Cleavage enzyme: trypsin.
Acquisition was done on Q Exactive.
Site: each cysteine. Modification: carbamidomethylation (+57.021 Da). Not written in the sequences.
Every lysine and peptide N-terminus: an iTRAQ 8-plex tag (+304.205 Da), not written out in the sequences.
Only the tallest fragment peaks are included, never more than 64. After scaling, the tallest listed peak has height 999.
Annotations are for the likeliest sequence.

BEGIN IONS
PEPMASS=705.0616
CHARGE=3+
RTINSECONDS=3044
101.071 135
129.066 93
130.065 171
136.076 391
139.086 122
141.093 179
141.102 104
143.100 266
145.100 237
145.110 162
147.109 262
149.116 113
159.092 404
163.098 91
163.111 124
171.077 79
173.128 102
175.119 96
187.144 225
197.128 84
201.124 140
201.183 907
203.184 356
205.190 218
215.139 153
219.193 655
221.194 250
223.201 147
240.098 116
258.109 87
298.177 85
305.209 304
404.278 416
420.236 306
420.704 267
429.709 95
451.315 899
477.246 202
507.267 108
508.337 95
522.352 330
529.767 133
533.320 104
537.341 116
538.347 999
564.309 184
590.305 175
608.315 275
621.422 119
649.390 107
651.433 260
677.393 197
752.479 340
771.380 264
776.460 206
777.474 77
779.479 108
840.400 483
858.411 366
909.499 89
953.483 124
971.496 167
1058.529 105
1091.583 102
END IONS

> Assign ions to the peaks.
451.315 (y1) | 522.352 (y2) | 621.422 (y3) | 779.479 (y5) | 404.278 (b1) | 564.309 (b2) | 677.393 (b3) | 776.460 (b4) | 1091.583 (b8) | 649.390 (a3) | 159.092 (immonium W) | 305.209 (whole tag)

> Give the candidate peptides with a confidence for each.
VCIVGSGNWGSAVAK
Assignment confidence: 99%
Runners-up: none close

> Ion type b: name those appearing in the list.
b1, b2, b3, b4 and b8.

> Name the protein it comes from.
Glycerol-3-phosphate dehydrogenase 1-like protein (GPD1L, Q8N335), residues 8 to 22.

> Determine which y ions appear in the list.
y1, y2, y3 and y5.

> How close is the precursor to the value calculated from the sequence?
A theoretical m/z of 705.0610 puts the error at +0.9 ppm.